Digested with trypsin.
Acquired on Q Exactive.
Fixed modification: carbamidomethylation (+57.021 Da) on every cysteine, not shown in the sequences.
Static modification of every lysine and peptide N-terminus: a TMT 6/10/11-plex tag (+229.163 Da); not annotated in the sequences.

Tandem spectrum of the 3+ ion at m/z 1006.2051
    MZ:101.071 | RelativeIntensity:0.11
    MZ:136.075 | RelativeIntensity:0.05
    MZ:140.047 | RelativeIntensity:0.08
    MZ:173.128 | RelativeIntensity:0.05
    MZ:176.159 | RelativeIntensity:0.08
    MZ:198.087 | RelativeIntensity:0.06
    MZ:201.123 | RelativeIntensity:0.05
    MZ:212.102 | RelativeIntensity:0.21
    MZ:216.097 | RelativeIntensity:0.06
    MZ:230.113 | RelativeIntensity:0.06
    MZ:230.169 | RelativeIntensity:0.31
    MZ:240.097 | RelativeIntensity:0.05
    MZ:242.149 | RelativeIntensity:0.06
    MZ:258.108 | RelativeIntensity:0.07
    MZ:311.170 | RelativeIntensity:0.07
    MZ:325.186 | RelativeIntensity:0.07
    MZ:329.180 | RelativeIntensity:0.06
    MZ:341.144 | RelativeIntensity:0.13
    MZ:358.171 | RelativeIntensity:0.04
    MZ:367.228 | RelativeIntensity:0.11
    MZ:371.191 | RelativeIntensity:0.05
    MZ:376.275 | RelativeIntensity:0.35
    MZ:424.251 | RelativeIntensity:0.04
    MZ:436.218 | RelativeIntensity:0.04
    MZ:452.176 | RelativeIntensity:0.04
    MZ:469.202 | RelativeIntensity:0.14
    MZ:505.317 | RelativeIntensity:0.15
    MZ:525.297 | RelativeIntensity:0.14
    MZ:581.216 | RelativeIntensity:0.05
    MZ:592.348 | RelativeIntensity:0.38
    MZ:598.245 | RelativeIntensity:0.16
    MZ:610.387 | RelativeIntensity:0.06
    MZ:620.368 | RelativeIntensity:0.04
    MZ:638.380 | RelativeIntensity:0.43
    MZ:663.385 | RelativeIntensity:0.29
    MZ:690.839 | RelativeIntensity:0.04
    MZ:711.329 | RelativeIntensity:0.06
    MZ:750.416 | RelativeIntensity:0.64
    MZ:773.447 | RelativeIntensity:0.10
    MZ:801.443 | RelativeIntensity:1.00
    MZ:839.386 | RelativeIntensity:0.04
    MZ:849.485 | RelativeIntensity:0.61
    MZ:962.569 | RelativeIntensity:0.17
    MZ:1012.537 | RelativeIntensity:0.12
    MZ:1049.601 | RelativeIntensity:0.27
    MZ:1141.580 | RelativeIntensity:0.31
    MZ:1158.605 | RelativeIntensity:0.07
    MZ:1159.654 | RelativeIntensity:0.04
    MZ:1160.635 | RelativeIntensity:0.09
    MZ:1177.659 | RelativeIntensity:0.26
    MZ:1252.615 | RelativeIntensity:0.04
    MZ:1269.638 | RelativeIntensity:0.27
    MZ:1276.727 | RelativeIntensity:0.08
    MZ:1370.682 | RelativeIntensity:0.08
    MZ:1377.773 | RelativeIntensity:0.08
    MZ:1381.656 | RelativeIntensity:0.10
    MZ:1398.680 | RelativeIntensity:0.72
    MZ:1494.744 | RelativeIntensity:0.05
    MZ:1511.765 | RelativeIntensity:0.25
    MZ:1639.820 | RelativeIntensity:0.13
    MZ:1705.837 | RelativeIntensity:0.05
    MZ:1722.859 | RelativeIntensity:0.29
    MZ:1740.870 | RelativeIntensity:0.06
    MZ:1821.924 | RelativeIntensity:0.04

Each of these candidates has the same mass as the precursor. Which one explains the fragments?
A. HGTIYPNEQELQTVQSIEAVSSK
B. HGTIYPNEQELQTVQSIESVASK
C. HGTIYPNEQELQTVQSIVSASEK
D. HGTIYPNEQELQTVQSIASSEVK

Best fit: C

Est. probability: 99%
Annotated peaks:
* 801.44 = b5
* 1398.68 = b10
* 750.42 = y5
* 849.49 = y6
* 638.38 = b4
* 592.35 = y3
* 376.28 = y1
* 230.17 = whole tag
* 1141.58 = b8
* 1722.86 = b13-H2O
* 663.39 = y4
* 1049.60 = y8
* 1269.64 = b9
* 1177.66 = y9
* 1511.77 = b11
* 212.10 = int(PN)
* 962.57 = y7
* 598.25 = int(PNEQE)
* 505.32 = y2
* 525.30 = b3
* 469.20 = int(PNEQ)
* 341.14 = int(PNE)
* 1639.82 = b12
* 1012.54 = b7
* 101.07 = imm(Q)
* 367.23 = b1
* 773.45 = a5
* 1381.66 = b10-NH3
* 1160.64 = y9-NH3
* 1276.73 = y10
* 1370.68 = a10
* 1377.77 = y11
* 258.11 = int(EQ)
* 311.17 = int(QTV-H2O)
* 610.39 = a4
* 329.18 = int(QTV)
* 242.15 = int(LQ)
* 230.11 = int(QT)
* 198.09 = int(QS-H2O)
* 216.10 = int(QS)
* 711.33 = int(PNEQEL)
* 1740.87 = b13
* 1494.74 = b11-NH3
* 371.19 = int(QEL)
* 173.13 = int(TV-CO)
* 240.10 = int(EQ-H2O)
* 136.08 = imm(Y)
* 201.12 = int(TV)
* 424.25 = b2
* 1821.92 = b14-H2O
* 620.37 = b4-H2O
* 1159.65 = y9-H2O
* 690.84 = b10-H2O++
* 1252.62 = b9-NH3